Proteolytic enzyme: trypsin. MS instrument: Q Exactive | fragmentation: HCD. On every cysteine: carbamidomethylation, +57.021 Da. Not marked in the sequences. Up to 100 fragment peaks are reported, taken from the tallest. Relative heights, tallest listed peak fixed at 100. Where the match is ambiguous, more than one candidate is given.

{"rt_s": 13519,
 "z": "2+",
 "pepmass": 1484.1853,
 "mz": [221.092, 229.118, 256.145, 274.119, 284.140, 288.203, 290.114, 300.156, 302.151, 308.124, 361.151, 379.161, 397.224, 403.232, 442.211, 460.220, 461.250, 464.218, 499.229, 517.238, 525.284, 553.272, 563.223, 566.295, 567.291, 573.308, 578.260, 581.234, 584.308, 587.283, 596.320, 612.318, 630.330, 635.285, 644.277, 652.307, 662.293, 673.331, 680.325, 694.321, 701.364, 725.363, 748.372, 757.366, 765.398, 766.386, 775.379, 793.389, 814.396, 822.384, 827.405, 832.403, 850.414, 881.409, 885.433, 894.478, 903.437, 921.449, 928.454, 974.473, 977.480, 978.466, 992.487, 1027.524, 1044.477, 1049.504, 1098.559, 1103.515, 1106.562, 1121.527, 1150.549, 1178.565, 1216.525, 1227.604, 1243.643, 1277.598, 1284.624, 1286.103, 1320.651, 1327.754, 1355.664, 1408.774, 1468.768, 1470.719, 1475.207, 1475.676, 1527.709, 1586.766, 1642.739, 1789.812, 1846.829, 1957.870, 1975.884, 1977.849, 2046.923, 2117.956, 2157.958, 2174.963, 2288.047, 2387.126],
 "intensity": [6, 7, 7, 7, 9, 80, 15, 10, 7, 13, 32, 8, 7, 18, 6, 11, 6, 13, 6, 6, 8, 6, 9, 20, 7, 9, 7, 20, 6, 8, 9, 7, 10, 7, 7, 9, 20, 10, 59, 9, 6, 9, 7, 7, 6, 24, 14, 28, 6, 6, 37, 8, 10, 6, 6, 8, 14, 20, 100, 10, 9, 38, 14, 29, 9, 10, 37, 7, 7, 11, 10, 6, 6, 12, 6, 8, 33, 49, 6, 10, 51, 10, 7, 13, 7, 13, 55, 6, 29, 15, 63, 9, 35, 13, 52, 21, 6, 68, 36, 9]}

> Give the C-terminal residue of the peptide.
Arginine, written R.

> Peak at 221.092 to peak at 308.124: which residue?
The gap amounts to 87.032; the matching residue is serine (S) at residue mass 87.032.

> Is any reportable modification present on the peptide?
Yes. Mods: oxidation on W5.

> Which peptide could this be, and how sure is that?
1. GYSAW[Oxidation]VLGAAEGFDGDAGEAVTFNYDLR - 90%

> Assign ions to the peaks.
{"b2": 221.092, "internal-DL": 229.118, "internal-AW[Oxidation]": 274.119, "y2": 288.203, "b3-H2O": 290.114, "internal-EAV": 300.156, "internal-W[Oxidation]V": 302.151, "b3": 308.124, "b4-H2O": 361.151, "b4": 379.161, "y3": 403.232, "internal-SAW[Oxidation]V": 460.220, "b5-H2O": 563.223, "y4": 566.295, "b5": 581.234, "b6-H2O": 662.293, "a7": 765.398, "b7-H2O": 775.379, "b7": 793.389, "y6": 827.405, "b8-H2O": 832.403, "b8": 850.414, "b9-H2O": 903.437, "b9": 921.449, "y7": 928.454, "b10-H2O": 974.473, "b10": 992.487, "y8": 1027.524, "y9": 1098.559, "b11-H2O": 1103.515, "b11": 1121.527, "y10": 1227.604, "y11": 1284.624, "y24-H2O 2+": 1286.103, "y12": 1355.664, "precursor-NH3 2+": 1475.676, "y14": 1527.709, "y15": 1642.739, "y16": 1789.812, "y17": 1846.829, "y18-H2O": 1957.870, "y18": 1975.884, "y19": 2046.923, "y20": 2117.956, "y21-NH3": 2157.958, "y21": 2174.963, "y23": 2387.126}

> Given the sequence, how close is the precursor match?
That is an error of +6.8 ppm, since the calculated m/z is 1484.1752.

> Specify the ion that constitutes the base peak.
Peak at m/z 928.454, assigned y7: the last 7 residues (TFNYDLR), charge 1+.

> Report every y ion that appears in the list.
y2, y3, y4, y6, y7, y8, y9, y10, y11, y12, y14, y15, y16, y17, y18, y19, y20, y21 and y23.